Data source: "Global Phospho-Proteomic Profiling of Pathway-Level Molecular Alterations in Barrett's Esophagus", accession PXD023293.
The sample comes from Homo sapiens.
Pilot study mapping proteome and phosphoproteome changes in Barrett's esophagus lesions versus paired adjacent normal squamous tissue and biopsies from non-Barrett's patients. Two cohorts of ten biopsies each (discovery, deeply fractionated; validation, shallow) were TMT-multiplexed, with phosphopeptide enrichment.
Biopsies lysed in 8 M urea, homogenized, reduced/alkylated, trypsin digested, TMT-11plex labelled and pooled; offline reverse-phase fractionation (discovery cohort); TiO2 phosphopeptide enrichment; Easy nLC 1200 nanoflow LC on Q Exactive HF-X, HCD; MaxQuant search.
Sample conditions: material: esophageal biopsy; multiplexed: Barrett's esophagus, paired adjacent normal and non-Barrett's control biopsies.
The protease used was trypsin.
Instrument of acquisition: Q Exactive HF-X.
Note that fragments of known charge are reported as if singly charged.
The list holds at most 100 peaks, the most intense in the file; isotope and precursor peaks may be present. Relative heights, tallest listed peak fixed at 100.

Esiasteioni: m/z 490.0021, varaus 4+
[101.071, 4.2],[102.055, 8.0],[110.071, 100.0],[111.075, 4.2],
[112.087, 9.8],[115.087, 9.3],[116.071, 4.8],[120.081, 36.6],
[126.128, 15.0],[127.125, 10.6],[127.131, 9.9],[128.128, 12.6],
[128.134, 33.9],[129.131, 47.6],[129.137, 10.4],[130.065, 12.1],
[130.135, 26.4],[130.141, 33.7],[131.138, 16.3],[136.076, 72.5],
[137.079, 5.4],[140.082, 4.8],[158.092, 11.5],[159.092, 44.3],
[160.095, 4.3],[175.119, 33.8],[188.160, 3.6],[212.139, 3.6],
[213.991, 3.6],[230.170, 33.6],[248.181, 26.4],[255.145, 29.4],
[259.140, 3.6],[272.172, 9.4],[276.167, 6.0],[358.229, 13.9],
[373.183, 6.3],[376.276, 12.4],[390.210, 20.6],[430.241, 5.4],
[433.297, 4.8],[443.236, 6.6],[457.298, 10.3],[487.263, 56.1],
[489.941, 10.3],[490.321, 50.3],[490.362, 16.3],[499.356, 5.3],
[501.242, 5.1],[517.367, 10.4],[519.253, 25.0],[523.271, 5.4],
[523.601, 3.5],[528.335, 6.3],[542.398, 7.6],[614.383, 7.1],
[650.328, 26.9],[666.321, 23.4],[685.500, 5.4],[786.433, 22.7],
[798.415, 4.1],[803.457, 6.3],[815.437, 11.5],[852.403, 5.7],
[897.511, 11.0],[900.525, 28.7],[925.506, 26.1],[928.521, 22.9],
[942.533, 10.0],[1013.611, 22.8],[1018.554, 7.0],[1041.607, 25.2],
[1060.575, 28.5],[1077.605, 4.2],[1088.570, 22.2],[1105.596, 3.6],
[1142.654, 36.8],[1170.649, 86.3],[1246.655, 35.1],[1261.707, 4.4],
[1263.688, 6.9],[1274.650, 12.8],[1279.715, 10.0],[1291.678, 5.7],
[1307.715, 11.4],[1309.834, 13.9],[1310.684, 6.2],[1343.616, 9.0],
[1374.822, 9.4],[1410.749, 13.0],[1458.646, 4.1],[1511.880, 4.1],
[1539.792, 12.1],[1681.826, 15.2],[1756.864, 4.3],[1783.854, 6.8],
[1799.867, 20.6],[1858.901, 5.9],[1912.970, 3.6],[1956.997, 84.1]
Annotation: y1 +R 175.119, y2 +T 276.167, y3 +N 390.210, y4 +E 519.253, y5 +F 666.321, y6 +W 852.403, y10 1343.616, y11 +D 1458.646, b2 +[TMT6plex]-LR 499.356, b3 +D 614.383, b5 +GD 786.433, b6 +R 942.533, b7 +Y 1105.596, b8 +W 1291.678, b10^3 +FE 523.271, b11 +N 1681.826, y1-17 158.092, y2-17 259.140, y3-17 373.183, y4-18 501.242, b6-17 925.506, b7-17 1088.570, b8-17 1274.650, a7 1077.605, a8 1263.688, parent 1956.997, immonium E 102.055, immonium R-17 112.087, immonium F 120.081, immonium Y 136.076, immonium W 159.092, cleaved tag 230.170, tag reporter 126.128, tag reporter 127.125, tag reporter 127.131, tag reporter 128.128, tag reporter 128.134, tag reporter 129.131, tag reporter 129.137, tag reporter 130.135, tag reporter 130.141, tag reporter 131.138, immonium Y isotope 137.079, immonium W isotope 160.095, b10^3 isotope 523.601
Candidate peptides:
  [TMT6plex]-LRDGDRYWFENTR	0.99
Mods: a TMT 6/10/11-plex tag on the N-terminus
Precursor mass error: -0.6 ppm
Precursor neutral mass: 1955.979 Da
Order not shown by the fragments: L1-R2, G4-D5